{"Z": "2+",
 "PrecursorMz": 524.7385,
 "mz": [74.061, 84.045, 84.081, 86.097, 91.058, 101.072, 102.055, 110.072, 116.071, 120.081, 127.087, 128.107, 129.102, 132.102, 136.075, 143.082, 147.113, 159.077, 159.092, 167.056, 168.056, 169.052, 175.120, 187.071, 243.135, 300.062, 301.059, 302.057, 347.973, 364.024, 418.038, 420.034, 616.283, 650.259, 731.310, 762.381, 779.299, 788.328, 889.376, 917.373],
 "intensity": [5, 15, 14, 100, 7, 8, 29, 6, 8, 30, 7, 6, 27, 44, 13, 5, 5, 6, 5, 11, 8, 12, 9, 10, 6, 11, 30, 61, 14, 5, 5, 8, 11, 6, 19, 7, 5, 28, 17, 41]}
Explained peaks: L/I immonium at 86.097, y1 at 132.102, b8 at 917.373, E immonium at 102.055, b7 at 788.328, b6 at 731.310, a8 at 889.376, E-H2O immonium at 84.045, b5 at 616.283, y2-H2O at 243.135, W immonium at 159.092, a1 at 74.061
Candidates, best first:
  TRGWDDGEL | very high
Molecular formula: C44H65N13O17; Explained intensity: 48%; Organism: Pseudomonas aeruginosa; Precursor neutral mass: 1047.462 Da; Stretches of unproven order: T1-D5

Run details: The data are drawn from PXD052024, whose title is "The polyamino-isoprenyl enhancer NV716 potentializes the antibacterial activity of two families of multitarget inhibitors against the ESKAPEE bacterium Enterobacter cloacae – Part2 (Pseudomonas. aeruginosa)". Taxon: Pseudomonas aeruginosa BWHPSA046. Recorded for this sample: strain: PAO1; material: total cell lysate; extract: streptavidin enrichment of desthiobiotin-clicked proteins. Cleaved with trypsin. Measurements were performed with Q Exactive Plus as the instrument. Charge deconvolution was applied to those fragments whose charge was readable.